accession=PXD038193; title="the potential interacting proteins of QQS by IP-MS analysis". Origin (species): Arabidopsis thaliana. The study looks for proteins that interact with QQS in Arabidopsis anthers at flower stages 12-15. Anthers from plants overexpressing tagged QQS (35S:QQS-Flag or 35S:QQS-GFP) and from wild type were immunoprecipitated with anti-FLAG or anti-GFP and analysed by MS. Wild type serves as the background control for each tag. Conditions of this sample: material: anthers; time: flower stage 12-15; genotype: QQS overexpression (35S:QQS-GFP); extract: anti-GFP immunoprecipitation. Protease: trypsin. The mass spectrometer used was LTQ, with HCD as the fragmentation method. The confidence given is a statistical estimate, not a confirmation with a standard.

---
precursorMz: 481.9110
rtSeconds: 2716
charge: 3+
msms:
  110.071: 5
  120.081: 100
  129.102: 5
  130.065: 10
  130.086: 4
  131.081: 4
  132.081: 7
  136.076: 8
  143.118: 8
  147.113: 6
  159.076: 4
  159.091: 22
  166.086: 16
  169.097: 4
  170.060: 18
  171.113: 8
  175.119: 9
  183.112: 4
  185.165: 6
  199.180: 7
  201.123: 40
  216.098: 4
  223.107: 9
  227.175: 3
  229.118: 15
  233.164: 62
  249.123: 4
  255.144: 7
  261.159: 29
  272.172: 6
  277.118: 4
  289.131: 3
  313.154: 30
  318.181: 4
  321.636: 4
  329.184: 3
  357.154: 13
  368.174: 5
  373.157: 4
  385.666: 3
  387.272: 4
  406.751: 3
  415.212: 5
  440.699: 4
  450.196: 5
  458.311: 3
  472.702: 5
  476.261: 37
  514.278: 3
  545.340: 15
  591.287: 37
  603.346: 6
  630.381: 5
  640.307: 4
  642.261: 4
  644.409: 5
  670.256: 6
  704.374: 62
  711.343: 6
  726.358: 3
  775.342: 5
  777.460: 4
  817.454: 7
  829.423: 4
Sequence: DLIDSADSIVHMK
Estimated probability: 0.90
Explained intensity: 12%
Measured neutral mass: 1442.711 Da
Assignments: 110.071 (H immonium), 129.102 (y1-H2O), 130.086 (y1-NH3), 147.113 (y1), 201.123 (a2), 229.118 (b2), 415.212 (y3), 514.278 (y4), 640.307 (b12-H2O++), 829.423 (y7)